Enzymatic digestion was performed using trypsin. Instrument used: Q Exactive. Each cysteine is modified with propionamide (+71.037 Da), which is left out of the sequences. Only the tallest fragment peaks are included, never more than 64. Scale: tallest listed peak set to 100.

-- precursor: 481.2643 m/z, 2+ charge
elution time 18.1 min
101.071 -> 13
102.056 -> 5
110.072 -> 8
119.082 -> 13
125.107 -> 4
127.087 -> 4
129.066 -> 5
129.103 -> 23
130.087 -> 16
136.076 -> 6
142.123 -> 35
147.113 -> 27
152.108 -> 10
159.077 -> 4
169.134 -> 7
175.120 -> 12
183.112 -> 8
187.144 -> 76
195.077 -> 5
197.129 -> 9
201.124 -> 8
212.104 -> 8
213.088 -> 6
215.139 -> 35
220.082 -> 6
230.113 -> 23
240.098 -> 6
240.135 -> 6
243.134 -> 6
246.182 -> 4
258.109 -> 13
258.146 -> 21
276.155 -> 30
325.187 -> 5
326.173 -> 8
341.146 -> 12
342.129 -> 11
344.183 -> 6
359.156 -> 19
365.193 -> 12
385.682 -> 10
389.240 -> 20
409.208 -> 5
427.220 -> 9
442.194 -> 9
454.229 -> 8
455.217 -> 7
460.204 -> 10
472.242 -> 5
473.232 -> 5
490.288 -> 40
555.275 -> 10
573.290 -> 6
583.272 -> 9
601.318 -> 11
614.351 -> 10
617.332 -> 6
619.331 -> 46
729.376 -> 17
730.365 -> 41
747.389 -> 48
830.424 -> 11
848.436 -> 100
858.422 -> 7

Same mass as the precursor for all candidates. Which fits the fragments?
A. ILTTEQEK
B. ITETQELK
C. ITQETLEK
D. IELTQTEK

C fits best. Series b and y, matched ions: 3 for A, 7 for B, 10 for C and 4 for D.

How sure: very strong
Peak assignments:
848.436,y7
187.144,a2
747.389,y6
619.331,y5
730.365,y6-NH3
490.288,y4
215.139,b2
276.155,y2
147.113,y1
129.103,y1-H2O
230.113,int TQ
258.146,y2-H2O
389.240,y3
359.156,int TQE
729.376,y6-H2O
130.087,y1-NH3
101.071,imm(Q)
258.109,int QE
341.146,int TQE-H2O
365.193,y6-H2O^2
830.424,y7-H2O
601.318,y5-H2O
555.275,b5-H2O
460.204,int TQET
197.129,b2-H2O
212.104,int TQ-H2O
326.173,b3-NH3
454.229,b4-H2O
455.217,b4-NH3
573.290,b5
344.183,int ETL
243.134,int LE
240.098,int QE-H2O
102.056,imm(E)
325.187,b3-H2O
472.242,b4